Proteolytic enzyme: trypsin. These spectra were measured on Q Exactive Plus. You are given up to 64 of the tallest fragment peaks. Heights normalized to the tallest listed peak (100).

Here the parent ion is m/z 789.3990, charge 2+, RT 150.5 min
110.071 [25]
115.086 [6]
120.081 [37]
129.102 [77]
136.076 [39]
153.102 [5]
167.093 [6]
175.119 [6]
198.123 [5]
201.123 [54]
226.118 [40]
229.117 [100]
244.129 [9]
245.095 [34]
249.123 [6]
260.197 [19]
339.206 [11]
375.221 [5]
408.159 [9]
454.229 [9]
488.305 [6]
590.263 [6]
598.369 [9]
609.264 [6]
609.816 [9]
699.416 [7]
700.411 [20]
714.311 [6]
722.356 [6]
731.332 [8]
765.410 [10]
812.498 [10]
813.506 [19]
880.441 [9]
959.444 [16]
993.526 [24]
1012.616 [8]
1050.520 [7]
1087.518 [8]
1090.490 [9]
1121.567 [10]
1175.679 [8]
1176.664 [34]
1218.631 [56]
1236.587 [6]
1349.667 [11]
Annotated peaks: 260.197 y2, 375.221 y3, 488.305 y4, 765.410 y6, 880.441 y7, 993.526 y8, 1121.567 y9, 1218.631 y10, 609.816 y10(2+), 1349.667 y11, 229.117 b2, 1090.490 b9, 201.123 a2, 198.123 internal PQ-CO, 226.118 internal PQ, 244.129 internal DK, 454.229 internal PQLD, 731.332 internal PQLDNY, 136.076 imm. Y
Potential peptides:
1) VEMPQLDNYLDKL (prob. 99%)
Modified residues: none
Monoisotopic mass: 1576.7807 Da
Share of listed intensity explained: 52%
Bonds covered: 9 of 12
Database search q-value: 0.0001
Protein: Elongation factor 2, putative (PBANKA_1314800, A0A509AQB1)
Residues the ladder does not order: V1-E2, N8-Y9, K12-L13